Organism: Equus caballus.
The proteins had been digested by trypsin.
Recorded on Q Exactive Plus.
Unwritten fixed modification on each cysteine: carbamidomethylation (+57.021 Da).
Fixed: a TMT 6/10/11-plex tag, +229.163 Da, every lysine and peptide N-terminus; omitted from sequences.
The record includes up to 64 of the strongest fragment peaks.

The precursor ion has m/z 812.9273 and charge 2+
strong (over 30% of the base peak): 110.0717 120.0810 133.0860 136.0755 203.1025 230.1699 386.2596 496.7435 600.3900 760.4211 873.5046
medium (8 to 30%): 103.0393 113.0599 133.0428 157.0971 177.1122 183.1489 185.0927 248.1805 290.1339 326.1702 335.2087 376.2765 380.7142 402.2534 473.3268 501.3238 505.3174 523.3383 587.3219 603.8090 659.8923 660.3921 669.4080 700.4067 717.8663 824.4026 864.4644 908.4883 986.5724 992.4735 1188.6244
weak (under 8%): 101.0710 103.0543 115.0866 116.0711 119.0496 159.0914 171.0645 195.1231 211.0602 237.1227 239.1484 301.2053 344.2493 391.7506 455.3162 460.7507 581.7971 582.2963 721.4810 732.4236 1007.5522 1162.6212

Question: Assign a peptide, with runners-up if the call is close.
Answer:
  ATVVCLISDFSPS (0.99)

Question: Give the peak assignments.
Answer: 120.0810 is immonium F, 133.0428 is immonium C(cam), 185.0927 is y2-H2O, 203.1025 is y2, 230.1699 is intact tag, 290.1339 is y3, 301.2053 is b1, 402.2534 is b2, 473.3268 is a3, 501.3238 is b3, 600.3900 is b4, 732.4236 is a5, 760.4211 is b5, 873.5046 is b6

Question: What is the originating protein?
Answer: Immmunoglobulin lambda light chain variable region (IGL, A0A0A1E6N5), residues 155 to 167; number of other genes with the same peptide: 11.